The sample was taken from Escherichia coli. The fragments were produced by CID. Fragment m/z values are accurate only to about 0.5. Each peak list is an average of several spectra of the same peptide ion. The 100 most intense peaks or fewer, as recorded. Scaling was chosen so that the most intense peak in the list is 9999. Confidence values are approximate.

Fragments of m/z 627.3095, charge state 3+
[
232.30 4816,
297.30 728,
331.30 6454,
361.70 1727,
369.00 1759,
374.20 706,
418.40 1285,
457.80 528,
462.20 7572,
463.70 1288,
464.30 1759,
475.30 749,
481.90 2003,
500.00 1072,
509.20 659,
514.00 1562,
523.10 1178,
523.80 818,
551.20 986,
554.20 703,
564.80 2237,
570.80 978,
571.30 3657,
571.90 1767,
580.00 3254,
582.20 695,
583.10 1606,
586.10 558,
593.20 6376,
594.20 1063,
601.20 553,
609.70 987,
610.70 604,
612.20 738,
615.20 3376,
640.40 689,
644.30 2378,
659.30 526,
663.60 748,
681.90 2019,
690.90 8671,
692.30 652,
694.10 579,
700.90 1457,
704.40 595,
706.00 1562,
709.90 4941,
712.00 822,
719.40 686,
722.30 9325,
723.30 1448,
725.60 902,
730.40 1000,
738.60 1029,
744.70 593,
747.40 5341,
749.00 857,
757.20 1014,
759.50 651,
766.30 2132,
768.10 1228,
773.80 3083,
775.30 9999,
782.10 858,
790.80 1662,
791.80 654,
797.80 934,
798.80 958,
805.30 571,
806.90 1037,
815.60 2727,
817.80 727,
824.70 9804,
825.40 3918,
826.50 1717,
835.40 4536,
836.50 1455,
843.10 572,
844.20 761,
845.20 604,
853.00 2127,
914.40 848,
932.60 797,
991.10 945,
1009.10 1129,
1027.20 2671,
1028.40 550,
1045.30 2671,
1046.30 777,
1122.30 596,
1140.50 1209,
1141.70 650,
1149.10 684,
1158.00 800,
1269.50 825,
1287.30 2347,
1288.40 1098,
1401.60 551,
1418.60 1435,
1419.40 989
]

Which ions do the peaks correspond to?
* 232.30 = y2 +GR
* 331.30 = y3 +V
* 462.20 = y4 +M
* 593.20 = y5 +M
* 297.30 = y5(2+)
* 722.30 = y6 +E
* 361.70 = y6(2+)
* 835.40 = y7 +I
* 418.40 = y7(2+)
* 640.40 = y11(2+)
* 690.90 = y12(2+) +T
* 747.40 = y13(2+) +L
* 790.80 = y14(2+) +S
* 601.20 = b6
* 730.40 = b7 +E
* 1045.30 = b10 +DSL
* 523.10 = b10(2+)
* 580.00 = b11(2+) +I
* 644.30 = b12(2+) +E
* 1418.60 = b13 +M
* 709.90 = b13(2+)
* 775.30 = b14(2+) +M
* 824.70 = b15(2+) +V
* 704.40 = y6-H2O
* 509.20 = y9-H2O(2+)
* 681.90 = y12-H2O(2+)
* 914.40 = b9-H2O
* 457.80 = b9-H2O(2+)
* 1140.50 = b11-H2O
* 570.80 = b11-H2O(2+)
* 700.90 = b13-H2O(2+)
* 766.30 = b14-H2O(2+)
* 594.20 = y5 M+1
* 723.30 = y6 M+1
* 836.50 = y7 M+1
* 1046.30 = b10 M+1
* 1141.70 = b11-H2O M+1
* 1419.40 = b13 M+1

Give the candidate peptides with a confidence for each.
  EVASLTEDSLIEMMVGR [almost certain, 99%]

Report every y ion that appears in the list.
y2, y3, y4, y5, y6, y7, y11, y12, y13 and y14.

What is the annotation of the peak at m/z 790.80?
Ion y14(2+) is the peak at m/z 790.80: the last 14 residues (SLTEDSLIEMMVGR), charge 2+.